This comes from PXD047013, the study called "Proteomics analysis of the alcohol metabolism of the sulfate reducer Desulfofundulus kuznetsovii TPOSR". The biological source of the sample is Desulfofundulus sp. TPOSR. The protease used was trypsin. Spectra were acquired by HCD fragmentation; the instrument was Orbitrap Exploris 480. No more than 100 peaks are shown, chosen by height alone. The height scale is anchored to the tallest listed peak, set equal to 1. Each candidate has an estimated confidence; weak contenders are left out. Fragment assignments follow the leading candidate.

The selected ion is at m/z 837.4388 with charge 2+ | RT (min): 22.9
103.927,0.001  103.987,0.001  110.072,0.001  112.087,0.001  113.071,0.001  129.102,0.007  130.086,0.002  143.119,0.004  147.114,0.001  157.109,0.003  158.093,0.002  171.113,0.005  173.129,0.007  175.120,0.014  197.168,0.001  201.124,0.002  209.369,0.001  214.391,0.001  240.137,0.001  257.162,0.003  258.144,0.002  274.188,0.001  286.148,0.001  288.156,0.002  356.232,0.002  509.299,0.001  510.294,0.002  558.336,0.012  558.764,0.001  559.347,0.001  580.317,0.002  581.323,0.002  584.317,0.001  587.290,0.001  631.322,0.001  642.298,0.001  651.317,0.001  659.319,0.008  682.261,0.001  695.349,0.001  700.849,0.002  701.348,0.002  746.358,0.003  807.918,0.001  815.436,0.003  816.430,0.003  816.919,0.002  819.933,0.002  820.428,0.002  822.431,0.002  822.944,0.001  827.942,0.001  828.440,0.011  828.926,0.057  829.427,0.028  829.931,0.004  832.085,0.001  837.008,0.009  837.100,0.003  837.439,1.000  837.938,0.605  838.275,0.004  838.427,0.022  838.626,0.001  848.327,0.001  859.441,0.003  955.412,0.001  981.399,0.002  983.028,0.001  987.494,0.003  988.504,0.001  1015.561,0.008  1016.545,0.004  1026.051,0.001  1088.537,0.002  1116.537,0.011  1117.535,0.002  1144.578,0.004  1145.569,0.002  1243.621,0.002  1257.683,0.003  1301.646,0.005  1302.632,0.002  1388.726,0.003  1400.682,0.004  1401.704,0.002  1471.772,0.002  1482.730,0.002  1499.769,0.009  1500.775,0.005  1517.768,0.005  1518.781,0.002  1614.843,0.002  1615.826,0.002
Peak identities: y1 +R 175.120 | y2 +V 274.188 | y5 +GQV 558.336 | y7 +QE 815.436 | y9 +SL 1015.561 | y10 +E 1144.578 | y11 +L 1257.683 | y12 +M 1388.726 | y13 +E 1517.768 | b2 +RE 286.148 | b5 +MLE 659.319 | b6 +S 746.358 | b7 +L 859.441 | b8 +Q 987.494 | b9 +E 1116.537 | b9 2+ 558.764 | b10 2+ +G 587.290 | b11 2+ +Q 651.317 | b12 +V 1400.682 | b12 2+ 700.849 | b13 +V 1499.769 | y1-H2O 157.109 | y1-NH3 158.093 | y2-NH3 257.162 | y3-NH3 356.232 | b5-NH3 642.298 | b13-NH3 1482.730 | a5 631.322 | a9 1088.537 | parent-H2O 2+ 828.440 | parent-NH3 2+ 828.926 | parent 2+ 837.439 | internal SL-CO 173.129 | internal SL 201.124 | imm R-NH3 112.087 | b12 2+ M+1 701.348 | parent-NH3 2+ M+1 829.427 | parent-NH3 2+ M+2 829.931 | parent 2+ M+1 837.938 | b8 M+1 988.504 | b9 M+1 1117.535 | b13 M+1 1500.775 | y13 M+1 1518.781
Likeliest peptide: REMLESLQEGQVVR 0.99
Formula: C69H120N22O24S
Monoisotopic mass: 1672.8567 Da
Precursor error: +3.8 ppm
Share of listed intensity explained: 94%
Backbone bonds with an ion: 13 of 13
Protein: 4-hydroxy-3-methylbut-2-enyl diphosphate reductase (ispH, A0A1M6HHQ0)
Position in protein: 509-522
Measured neutral mass: 1672.863 Da
Residues the ladder does not order: none